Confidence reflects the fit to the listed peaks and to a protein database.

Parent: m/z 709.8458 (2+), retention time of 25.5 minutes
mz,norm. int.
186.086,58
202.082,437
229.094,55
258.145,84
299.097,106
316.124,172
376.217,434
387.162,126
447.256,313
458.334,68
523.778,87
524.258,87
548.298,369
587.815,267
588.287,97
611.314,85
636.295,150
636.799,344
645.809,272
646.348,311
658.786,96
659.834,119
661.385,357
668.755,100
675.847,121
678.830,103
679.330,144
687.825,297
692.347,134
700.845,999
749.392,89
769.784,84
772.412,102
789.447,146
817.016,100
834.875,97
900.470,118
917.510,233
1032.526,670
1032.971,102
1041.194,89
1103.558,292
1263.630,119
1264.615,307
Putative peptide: SNNADQQLTATQK (0.99)
Modified residues: none | Error: -1.9 ppm | Matched intensity: 57% | Protein match: Importin subunit alpha-6 (KPNA5, O15131) | Location: 94-106 | Protein's organism: Homo sapiens | Precursor neutral mass: 1417.677 Da | Order not shown by the fragments: S1-N2, T11-K13
Peaks accounted for: 376.22: y3, 447.26: y4, 548.30: y5, 661.39: y6, 789.45: y7, 917.51: y8, 1032.53: y9, 1103.56: y10, 202.08: b2, 316.12: b3, 387.16: b4, 258.15: y2-NH3, 772.41: y7-NH3, 900.47: y8-NH3, 299.10: b3-NH3, 700.85: precursor-H2O(2+), 186.09: internal NA, 229.09: internal NN

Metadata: Organism(s): Homo sapiens. The sample: material: cell lysate tryptic digest; method: 1D RP UHPLC-MS/MS, 240 min gradient. The method of fragmentation was HCD.